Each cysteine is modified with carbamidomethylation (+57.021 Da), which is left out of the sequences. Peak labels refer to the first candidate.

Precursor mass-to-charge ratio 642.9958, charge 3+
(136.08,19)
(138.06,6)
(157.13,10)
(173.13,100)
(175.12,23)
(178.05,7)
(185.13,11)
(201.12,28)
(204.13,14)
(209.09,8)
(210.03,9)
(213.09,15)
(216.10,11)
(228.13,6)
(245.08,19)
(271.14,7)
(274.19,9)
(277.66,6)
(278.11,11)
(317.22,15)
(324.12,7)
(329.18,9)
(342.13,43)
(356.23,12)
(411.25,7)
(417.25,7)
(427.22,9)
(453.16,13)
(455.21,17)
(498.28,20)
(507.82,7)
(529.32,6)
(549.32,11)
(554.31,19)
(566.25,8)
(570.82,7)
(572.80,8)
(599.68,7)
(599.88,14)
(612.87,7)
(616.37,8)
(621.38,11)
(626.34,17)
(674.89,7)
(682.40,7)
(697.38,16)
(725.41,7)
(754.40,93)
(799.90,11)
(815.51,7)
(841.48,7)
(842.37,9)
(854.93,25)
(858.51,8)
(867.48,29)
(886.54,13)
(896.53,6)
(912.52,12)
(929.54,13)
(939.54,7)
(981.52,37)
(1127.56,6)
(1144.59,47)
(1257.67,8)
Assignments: y1 +R at 175.12; y2 +V at 274.19; y3 +H at 411.25; y4 +S at 498.28; y5 +Q at 626.34; y6 +A at 697.38; y7 +G at 754.40; y8 +L at 867.48; y9 +N at 981.52; y10 +Y at 1144.59; y10²⁺ at 572.80; y11 +I at 1257.67; y14²⁺ +PDE at 799.90; b2 +TV at 201.12; b3 +Q at 329.18; y10-NH3 at 1127.56; y15-H2O²⁺ at 854.93; a2 at 173.13; internal-PD at 213.09; internal-QS at 216.10; internal-VQ at 228.13; internal-DE at 245.08; internal-YN at 278.11; internal-PDE-H2O at 324.12; internal-PDE at 342.13; internal-PDEI at 455.21; imm. Y at 136.08
ID: TVQPDEIYNLGAQSHVR (confidence 0.99)
Modified residues: none | Elemental formula: C83H131N25O28 | Bonds covered: 13 of 16 | Source protein: GDP-mannose 4,6-dehydratase (gmd, A0A0S4KZN7) | Species: Candidatus Nitrospira | Neutral mass: 1925.966 Da | Order taken from the database: T1-V2, P4-E6

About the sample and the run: Material from Candidatus Nitrospira inopinata was analysed. Digestion protease: trypsin. Instrument: Q Exactive HF (fragmentation by HCD).